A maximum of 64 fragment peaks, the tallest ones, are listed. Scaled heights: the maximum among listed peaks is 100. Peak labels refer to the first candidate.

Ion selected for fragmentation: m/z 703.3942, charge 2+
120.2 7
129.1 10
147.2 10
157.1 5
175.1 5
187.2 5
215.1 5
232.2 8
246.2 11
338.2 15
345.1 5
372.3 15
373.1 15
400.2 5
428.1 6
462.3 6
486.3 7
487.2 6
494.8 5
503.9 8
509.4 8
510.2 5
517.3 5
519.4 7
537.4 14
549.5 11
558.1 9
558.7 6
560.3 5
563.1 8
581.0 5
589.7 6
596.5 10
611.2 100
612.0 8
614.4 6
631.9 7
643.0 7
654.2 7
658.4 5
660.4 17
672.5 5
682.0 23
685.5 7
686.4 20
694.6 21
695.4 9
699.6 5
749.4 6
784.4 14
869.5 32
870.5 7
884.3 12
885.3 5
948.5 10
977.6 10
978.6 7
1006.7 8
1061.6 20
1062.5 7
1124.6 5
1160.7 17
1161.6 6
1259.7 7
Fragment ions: y1-H2O = 129.1, y1 = 147.2, a2 = 187.2, b2 = 215.1, y2 = 246.2, a4 = 372.3, b4 = 400.2, y10++ = 503.9, a5 = 509.4, b5-H2O = 519.4, b5 = 537.4, y12++ = 596.5, parent-H2O++ = 694.6, b7 = 749.4, y9 = 869.5, y9 iso1 = 870.5, b10 = 948.5, y10 = 1006.7, b11 = 1061.6, b11 iso1 = 1062.5, b12 = 1160.7, b12 iso1 = 1161.6, b13 = 1259.7
Candidate peptides: {"TLGQHPDGAALVVK": 0.99}
Formula: C62H104N18O19
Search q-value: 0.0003
Protein: DNA topoisomerase 1 (topA, A0AAX3WAC4)
Location: 792-805

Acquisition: Derived from Methylorubrum extorquens PA1. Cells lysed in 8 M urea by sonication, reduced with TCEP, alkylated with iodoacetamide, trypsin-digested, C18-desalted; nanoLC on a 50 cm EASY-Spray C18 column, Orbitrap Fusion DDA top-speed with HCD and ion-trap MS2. Conditions of this sample: strain: PA1; material: bacterial cells. Proteolysis: trypsin. MS2 spectra: HCD, acquired on Orbitrap Fusion. Fragment m/z values are accurate only to about 0.5.